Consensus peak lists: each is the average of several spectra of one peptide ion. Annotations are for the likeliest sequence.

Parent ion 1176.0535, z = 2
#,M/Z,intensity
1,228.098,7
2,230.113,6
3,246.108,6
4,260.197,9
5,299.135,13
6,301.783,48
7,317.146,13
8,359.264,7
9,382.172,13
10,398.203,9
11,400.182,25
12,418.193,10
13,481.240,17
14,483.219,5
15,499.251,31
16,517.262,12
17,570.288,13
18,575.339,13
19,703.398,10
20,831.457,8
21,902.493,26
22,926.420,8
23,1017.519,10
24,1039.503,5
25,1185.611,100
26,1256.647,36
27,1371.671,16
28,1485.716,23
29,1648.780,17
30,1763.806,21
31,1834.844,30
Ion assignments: 260.197 is y2 +LK | 359.264 is y3 +V | 575.339 is y5 +SE | 703.398 is y6 +Q | 831.457 is y7 +Q | 902.493 is y8 +A | 1017.519 is y9 +D | 1185.611 is y11 +PA | 1256.647 is y12 +A | 1371.671 is y13 +D | 1485.716 is y14 +N | 1648.780 is y15 +Y | 1763.806 is y16 +D | 1834.844 is y17 +A | 246.108 is b3 +TSG | 317.146 is b4 +A | 418.193 is b5 +T | 517.262 is b6 +V | 228.098 is b3-H2O | 299.135 is b4-H2O | 400.182 is b5-H2O | 499.251 is b6-H2O | 570.288 is b7-H2O | 230.113 is internal-GAT | 483.219 is internal-PADAQ
Peptide call: TSGATVADYNDAPADAQQSEVLK
ID confidence: 0.99
Close rivals: none in contention
PTMs: none
Theoretical neutral mass: 2350.0925 Da
Share of listed intensity explained: 82%
Bonds covered: 17 of 22
Protein: Isoleucine--tRNA ligase (ileS, P00956)
Protein positions: 865-887
Species: Escherichia coli
Stretches of unproven order: T1-G3, P13-A14, S19-E20, L22-K23

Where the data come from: Origin (species): Escherichia coli. Fragmentation type: HCD.